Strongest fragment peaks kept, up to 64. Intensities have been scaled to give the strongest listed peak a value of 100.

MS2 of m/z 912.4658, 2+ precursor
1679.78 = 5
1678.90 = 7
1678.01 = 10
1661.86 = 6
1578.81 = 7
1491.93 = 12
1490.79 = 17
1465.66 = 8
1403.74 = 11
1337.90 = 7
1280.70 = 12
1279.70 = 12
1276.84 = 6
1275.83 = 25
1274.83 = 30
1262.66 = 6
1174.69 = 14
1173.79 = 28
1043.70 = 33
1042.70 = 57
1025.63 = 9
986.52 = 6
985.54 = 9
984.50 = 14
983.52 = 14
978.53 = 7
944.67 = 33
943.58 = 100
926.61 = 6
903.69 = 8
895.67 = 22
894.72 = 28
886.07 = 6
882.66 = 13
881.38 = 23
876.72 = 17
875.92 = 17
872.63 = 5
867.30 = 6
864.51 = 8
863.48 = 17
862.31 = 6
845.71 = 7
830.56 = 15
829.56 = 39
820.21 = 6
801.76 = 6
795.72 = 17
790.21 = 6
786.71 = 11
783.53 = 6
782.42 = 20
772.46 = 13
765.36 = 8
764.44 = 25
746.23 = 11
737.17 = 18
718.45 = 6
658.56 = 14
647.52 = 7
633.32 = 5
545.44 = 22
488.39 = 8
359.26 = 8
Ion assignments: y9 = 943.58 | y10 = 1042.70 | y8 = 829.56 | y10 M+1 = 1043.70 | y9 M+1 = 944.67 | y12 = 1274.83 | y11 = 1173.79 | b7-H2O = 764.44 | y12 M+1 = 1275.83 | b8 = 881.38 | y5 = 545.44 | b7 = 782.42 | y14-H2O^2 = 737.17 | y15^2 = 795.72 | b8-H2O = 863.48 | y14 = 1490.79 | y8 M+1 = 830.56 | y11 M+1 = 1174.69 | y6 = 658.56 | y7 = 772.46 | b12 = 1279.70 | y14 M+1 = 1491.93 | b12 M+1 = 1280.70 | y13 = 1403.74 | y15-H2O^2 = 786.71 | y14^2 = 746.23 | b16 = 1678.01 | y10-NH3 = 1025.63 | b14 = 1465.66 | y3 = 359.26 | y4 = 488.39 | p-H2O^2 = 903.69 | b15 = 1578.81 | b9-NH3 = 978.53 | b16 M+1 = 1678.90 | y9-NH3 = 926.61 | b12-NH3 = 1262.66 | b7 M+1 = 783.53 | b6-H2O = 633.32
ID: YAVSETMVNGNLGEIVK 99%
Elemental formula: C79H130N20O27S
Precursor mass error: +1.9 ppm
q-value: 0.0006
Protein match: PmbA protein (SAMN02745229_01035, A0A1M5WJE8)
Protein positions: 386-402
Observed mass: 1822.917 Da

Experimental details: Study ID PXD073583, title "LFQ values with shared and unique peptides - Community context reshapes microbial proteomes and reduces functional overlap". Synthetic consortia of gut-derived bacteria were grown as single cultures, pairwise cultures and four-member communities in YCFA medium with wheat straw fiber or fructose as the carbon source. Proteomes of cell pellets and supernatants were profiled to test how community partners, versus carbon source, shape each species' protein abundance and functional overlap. Protease for the digest: trypsin. Fragmentation = CID. Fragment masses are of low resolution, good to about 0.5 m/z.